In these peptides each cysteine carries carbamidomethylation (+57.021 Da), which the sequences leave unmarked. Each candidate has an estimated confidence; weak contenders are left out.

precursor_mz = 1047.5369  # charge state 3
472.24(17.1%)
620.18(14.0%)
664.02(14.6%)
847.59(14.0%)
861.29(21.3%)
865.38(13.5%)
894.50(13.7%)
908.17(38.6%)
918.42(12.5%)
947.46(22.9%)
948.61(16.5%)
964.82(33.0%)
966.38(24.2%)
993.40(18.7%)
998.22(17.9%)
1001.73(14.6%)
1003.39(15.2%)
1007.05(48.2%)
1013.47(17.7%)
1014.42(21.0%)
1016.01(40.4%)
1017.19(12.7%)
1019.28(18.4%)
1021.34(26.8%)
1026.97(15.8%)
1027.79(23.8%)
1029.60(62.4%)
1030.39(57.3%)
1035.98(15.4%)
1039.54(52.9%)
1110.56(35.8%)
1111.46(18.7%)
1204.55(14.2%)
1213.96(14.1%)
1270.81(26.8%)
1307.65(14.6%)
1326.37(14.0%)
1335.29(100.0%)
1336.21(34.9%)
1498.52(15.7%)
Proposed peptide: AEAHAVVQEPEVQDIVVSEAPEVLEPEVK
Estimated confidence: 0.90
Mods: none
Formula: C138H222N34O49
Calculated mass: 3139.5925 Da
Bonds covered: 6 of 28
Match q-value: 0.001
Observed mass: 3139.589 Da
Residues whose order the peaks leave open: A1-V17, S18-E19, P21-V23, P26-K29
Identified fragments:
472.24(17.1%) [y4]
620.18(14.0%) [?]
664.02(14.6%) [y12^2]
847.59(14.0%) [?]
861.29(21.3%) [?]
865.38(13.5%) [?]
894.50(13.7%) [?]
908.17(38.6%) [b17^2]
918.42(12.5%) [b9-17]
947.46(22.9%) [?]
948.61(16.5%) [?]
964.82(33.0%) [?]
966.38(24.2%) [?]
993.40(18.7%) [?]
998.22(17.9%) [?]
1001.73(14.6%) [?]
1003.39(15.2%) [?]
1007.05(48.2%) [b19-18^2]
1013.47(17.7%) [?]
1014.42(21.0%) [b10-18]
1016.01(40.4%) [b19^2]
1017.19(12.7%) [?]
1019.28(18.4%) [?]
1021.34(26.8%) [?]
1026.97(15.8%) [?]
1027.79(23.8%) [?]
1029.60(62.4%) [?]
1030.39(57.3%) [?]
1035.98(15.4%) [?]
1039.54(52.9%) [y9]
1110.56(35.8%) [y10]
1111.46(18.7%) [y10 13C]
1204.55(14.2%) [?]
1213.96(14.1%) [b23^2]
1270.81(26.8%) [b24^2]
1307.65(14.6%) [?]
1326.37(14.0%) [b25-18^2 or y12]
1335.29(100.0%) [b25^2]
1336.21(34.9%) [?]
1498.52(15.7%) [?]

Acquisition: Proteins were digested with trypsin. Fragmentation = CID. Fragment tolerance: 0.5 m/z.